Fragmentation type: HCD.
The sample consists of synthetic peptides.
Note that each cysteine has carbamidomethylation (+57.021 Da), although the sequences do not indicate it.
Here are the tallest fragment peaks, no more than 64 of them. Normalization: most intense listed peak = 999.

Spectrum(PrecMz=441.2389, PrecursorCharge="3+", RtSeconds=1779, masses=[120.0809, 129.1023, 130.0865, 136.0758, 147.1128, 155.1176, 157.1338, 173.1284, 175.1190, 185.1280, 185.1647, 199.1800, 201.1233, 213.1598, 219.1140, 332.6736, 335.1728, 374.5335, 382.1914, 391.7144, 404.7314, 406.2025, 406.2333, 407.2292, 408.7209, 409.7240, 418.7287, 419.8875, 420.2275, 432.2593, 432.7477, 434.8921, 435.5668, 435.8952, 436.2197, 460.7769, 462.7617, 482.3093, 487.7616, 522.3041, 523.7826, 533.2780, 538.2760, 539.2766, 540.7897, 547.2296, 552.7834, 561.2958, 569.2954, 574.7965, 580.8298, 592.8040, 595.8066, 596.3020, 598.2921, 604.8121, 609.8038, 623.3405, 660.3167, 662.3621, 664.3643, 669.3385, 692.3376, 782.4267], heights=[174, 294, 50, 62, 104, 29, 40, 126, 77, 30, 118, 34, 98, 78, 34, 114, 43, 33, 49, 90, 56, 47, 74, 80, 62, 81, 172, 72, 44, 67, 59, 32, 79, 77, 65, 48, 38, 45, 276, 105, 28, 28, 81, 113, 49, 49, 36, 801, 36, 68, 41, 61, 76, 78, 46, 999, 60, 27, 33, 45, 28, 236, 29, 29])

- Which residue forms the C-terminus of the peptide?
  Arginine (R).

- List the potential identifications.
  LSFYLTEHRR
Confidence: high, 99%

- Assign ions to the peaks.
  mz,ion
120.08,imm. F
136.08,imm. Y
173.13,a2+
175.12,y1+
201.12,b2+
374.53,y8+++
406.23,y6++
435.57,p-NH3+++
487.76,y7++
552.78,y8-NH3++
561.30,y8++
595.81,y9-H2O++
596.30,y9-NH3++
604.81,y9++